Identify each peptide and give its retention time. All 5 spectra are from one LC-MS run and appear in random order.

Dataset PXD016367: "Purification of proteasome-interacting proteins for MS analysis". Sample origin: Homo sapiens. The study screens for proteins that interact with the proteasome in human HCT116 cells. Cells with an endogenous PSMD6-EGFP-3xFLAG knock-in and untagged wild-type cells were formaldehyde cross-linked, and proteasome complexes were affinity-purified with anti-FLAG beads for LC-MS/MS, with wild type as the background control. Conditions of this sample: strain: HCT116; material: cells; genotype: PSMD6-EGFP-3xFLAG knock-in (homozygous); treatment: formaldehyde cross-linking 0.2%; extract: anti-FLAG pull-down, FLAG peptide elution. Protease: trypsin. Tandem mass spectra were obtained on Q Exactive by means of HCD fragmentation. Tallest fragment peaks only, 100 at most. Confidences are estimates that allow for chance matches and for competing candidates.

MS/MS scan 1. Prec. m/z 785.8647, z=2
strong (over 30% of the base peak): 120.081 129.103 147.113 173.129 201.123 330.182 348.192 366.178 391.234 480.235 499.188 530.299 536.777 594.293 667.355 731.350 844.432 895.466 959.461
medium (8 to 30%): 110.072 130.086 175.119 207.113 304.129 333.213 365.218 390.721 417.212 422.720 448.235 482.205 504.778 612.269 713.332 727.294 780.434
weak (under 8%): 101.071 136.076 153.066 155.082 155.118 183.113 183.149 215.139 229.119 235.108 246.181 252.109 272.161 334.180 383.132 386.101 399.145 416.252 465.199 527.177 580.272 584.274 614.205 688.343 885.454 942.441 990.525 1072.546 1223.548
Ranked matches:
1. ISFC(triox)LDIHNM(ox)SVK, probable, 90%
Peak identities:
110.072 → immonium H
120.081 → immonium F
129.103 → y1-H2O
130.086 → y1-NH3
147.113 → y1
173.129 → a2
183.113 → b2-H2O
201.123 → b2
207.113 → internal SF-CO
229.119 → internal LD
235.108 → internal SF
246.181 → y2
252.109 → internal HN
330.182 → b3-H2O
333.213 → y3
334.180 → y6-CH4SO^2+
348.192 → b3
366.178 → y6^2+
386.101 → internal SFC(triox)
390.721 → y7-CH4SO^2+
399.145 → internal HNM(ox)
416.252 → y4-CH4SO
422.720 → y7^2+
448.235 → y8-CH4SO^2+
480.235 → y8^2+
499.188 → b4
504.778 → y9-CH4SO^2+
527.177 → internal FC(triox)LD
536.777 → y9^2+
584.274 → a5
594.293 → y5
612.269 → b5
667.355 → y6-CH4SO
727.294 → b6
731.350 → y6
780.434 → y7-CH4SO
844.432 → y7
895.466 → y8-CH4SO
942.441 → y8-NH3
959.461 → y8
1072.546 → y9
1223.548 → y10
RT: 78.4 min

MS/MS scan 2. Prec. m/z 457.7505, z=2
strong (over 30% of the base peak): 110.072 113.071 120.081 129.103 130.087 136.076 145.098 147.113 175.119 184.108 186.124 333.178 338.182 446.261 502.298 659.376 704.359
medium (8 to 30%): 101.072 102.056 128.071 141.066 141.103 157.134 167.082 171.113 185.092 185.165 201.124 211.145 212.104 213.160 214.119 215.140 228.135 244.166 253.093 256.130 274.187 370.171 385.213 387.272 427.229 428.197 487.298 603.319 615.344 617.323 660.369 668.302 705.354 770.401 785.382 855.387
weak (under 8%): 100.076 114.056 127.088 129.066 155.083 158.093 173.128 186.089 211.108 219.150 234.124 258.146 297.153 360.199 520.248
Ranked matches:
1. (+26)-TQNVLGEK, probable, 85%
Peak identities:
100.076 → a1
101.072 → immonium Q
102.056 → immonium E
128.071 → b1
129.103 → y1-H2O
130.087 → y1-NH3
147.113 → y1
228.135 → a2
256.130 → b2
258.146 → y2-H2O
333.178 → y3
370.171 → b3
385.213 → y7-H2O^2+
446.261 → y4
659.376 → y6
770.401 → y7-NH3
RT: 49.0 min

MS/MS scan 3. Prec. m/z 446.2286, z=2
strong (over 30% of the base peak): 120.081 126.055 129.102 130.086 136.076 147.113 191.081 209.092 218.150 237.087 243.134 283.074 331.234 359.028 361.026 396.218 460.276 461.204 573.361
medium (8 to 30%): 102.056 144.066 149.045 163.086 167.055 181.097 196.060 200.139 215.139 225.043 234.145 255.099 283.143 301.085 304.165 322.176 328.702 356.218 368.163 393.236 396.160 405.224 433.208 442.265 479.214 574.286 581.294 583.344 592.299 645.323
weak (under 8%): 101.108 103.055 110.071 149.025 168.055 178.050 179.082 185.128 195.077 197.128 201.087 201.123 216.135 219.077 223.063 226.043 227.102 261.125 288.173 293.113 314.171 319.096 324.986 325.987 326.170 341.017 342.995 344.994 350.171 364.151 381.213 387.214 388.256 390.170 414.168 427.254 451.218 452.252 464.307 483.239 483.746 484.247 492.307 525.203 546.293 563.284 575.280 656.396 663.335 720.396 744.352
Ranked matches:
1. (ac)-EM(ox)LELAK, probable, 90%
Peak identities:
101.108 → immonium K
102.056 → immonium E
129.102 → y1-H2O
130.086 → y1-NH3
144.066 → a1
147.113 → y1
200.139 → y2-H2O
201.123 → y2-NH3
218.150 → y2
255.099 → b2-CH4SO
301.085 → b2-H2O
314.171 → internal ELA
319.096 → b2
331.234 → y3
356.218 → internal LEL
390.170 → internal M(ox)LE
414.168 → b3-H2O
427.254 → internal LELA
442.265 → y4-H2O
460.276 → y4
573.361 → y5
656.396 → y6-CH4SO
720.396 → y6
RT: 60.7 min

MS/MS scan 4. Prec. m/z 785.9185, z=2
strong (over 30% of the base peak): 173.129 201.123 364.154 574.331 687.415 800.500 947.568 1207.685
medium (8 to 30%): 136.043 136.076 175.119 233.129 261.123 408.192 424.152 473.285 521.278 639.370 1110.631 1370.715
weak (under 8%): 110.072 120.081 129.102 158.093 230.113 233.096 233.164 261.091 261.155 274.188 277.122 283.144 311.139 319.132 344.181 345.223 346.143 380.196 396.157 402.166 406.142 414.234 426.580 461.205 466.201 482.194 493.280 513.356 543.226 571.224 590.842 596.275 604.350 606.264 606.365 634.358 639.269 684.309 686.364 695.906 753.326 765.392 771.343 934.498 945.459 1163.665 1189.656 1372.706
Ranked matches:
1. SLM(diox)PYFLLTQAVR, probable, 90%
Peak identities:
120.081 → immonium F
136.076 → immonium Y
158.093 → y1-NH3
173.129 → a2
175.119 → y1
201.123 → b2
230.113 → internal TQ
233.096 → internal M(diox)P-CO
233.129 → internal PY-CO
261.091 → internal M(diox)P
261.123 → internal PY
274.188 → y2
277.122 → internal LM(diox)
283.144 → internal YF-CO
311.139 → internal YF
345.223 → y3
346.143 → b3-H2O
364.154 → b3
408.192 → internal PYF
414.234 → internal LTQA
424.152 → internal M(diox)PY
461.205 → b4
473.285 → y4
521.278 → internal PYFL
571.224 → internal M(diox)PYF
574.331 → y5
604.350 → y10^2+
606.264 → b5-H2O
634.358 → internal PYFLL
687.415 → y6
753.326 → b6-H2O
771.343 → b6
800.500 → y7
947.568 → y8
1110.631 → y9
1207.685 → y10
1370.715 → y11
RT: 96.9 min

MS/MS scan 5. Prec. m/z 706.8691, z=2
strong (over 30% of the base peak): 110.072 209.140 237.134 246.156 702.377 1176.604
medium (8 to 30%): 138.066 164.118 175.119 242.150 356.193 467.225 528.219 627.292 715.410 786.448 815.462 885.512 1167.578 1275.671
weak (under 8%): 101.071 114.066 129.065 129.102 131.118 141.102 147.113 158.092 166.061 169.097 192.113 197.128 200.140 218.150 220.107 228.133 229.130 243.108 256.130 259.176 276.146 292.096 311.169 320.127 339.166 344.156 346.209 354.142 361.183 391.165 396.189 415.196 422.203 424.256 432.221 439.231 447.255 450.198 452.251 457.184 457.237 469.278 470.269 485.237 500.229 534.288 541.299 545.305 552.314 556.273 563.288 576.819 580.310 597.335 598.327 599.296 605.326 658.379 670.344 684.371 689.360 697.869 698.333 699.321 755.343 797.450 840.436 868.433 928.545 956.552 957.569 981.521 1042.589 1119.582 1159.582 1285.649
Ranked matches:
1. HVGM(diox)AVAGLLADAR, probable, 90%
Peak identities:
101.071 → internal AG-CO
110.072 → immonium H
129.065 → internal AG
158.092 → y1-NH3
175.119 → y1
209.140 → a2
228.133 → internal VAG
229.130 → y2-NH3
237.134 → b2
242.150 → internal AVA
246.156 → y2
276.146 → b3-H2O
292.096 → internal GM(diox)A
320.127 → internal VGM(diox)
344.156 → y3-NH3
361.183 → y3
391.165 → internal VGM(diox)A
415.196 → y4-NH3
432.221 → y4
457.184 → b4
470.269 → y10-NH3^2+
500.229 → a5
528.219 → b5
545.305 → y5
599.296 → a6
627.292 → b6
697.869 → parent-H2O^2+
698.333 → b7
715.410 → y7
755.343 → b8
786.448 → y8
840.436 → a9
868.433 → b9
885.512 → y9
956.552 → y10
981.521 → b10
1119.582 → y11
1159.582 → y12-NH3
1167.578 → b12
1176.604 → y12
1275.671 → y13
RT: 71.6 min